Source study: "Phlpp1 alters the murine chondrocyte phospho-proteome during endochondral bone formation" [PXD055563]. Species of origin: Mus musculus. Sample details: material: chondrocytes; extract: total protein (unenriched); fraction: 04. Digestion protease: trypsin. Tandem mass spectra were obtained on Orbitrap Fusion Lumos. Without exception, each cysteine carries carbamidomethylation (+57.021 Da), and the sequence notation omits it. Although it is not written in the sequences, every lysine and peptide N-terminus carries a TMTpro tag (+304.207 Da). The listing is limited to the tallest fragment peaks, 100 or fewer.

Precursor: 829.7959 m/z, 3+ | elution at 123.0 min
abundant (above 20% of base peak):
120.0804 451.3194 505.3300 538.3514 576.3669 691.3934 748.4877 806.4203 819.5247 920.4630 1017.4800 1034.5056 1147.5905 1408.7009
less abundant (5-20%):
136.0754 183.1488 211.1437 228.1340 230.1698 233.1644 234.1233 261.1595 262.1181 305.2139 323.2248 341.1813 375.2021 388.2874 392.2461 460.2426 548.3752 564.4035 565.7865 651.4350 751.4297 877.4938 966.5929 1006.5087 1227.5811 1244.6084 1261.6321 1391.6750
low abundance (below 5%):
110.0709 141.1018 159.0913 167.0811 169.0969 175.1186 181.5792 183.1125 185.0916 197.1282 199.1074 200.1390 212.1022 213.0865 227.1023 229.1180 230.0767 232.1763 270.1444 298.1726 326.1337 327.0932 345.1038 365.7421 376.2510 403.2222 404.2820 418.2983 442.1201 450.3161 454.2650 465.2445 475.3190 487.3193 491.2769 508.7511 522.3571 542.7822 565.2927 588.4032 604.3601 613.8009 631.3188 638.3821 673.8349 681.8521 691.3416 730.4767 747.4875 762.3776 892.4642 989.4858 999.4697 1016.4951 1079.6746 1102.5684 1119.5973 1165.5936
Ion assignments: 451.3194 = y1 +K, 538.3514 = y2 +S, 651.4350 = y3 +L, 748.4877 = y4 +P, 819.5247 = y5 +A, 966.5929 = y6 +F, 1079.6746 = y7 +L, 392.2461 = b1 +S, 505.3300 = b2 +L, 576.3669 = b3 +A, 691.3934 = b4 +D, 806.4203 = b5 +D, 920.4630 = b6 +N, 1034.5056 = b7 +N, 1147.5905 = b8 +L, 1261.6321 = b9 +N, 1408.7009 = b10 +F, 730.4767 = y4-H2O, 365.7421 = y4-H2O++, 487.3193 = b2-H2O, 1016.4951 = b7-H2O, 1017.4800 = b7-NH3, 1244.6084 = b9-NH3, 1391.6750 = b10-NH3, 548.3752 = a3, 892.4642 = a6, 1006.5087 = a7, 1119.5973 = a8, 141.1018 = AP-CO internal, 169.0969 = AP internal, 183.1488 = PL-CO internal, 200.1390 = NL-CO internal, 211.1437 = PL internal, 228.1340 = NL internal, 230.0767 = DN internal, 233.1644 = FL-CO internal, 234.1233 = NF-CO internal, 261.1595 = FL internal, 262.1181 = NF internal, 345.1038 = DDN internal, 375.2021 = LNF internal, 120.0804 = imm F, 305.2139 = cleaved tag
Best hit: SLADDNNLNFLFAPLSK
Estimated probability: 99%
Error: -0.3 ppm
Matched intensity: 78%
Bonds covered: 16 of 16
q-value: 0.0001
Taxon: Mus musculus
Order not fixed by the main ion series: none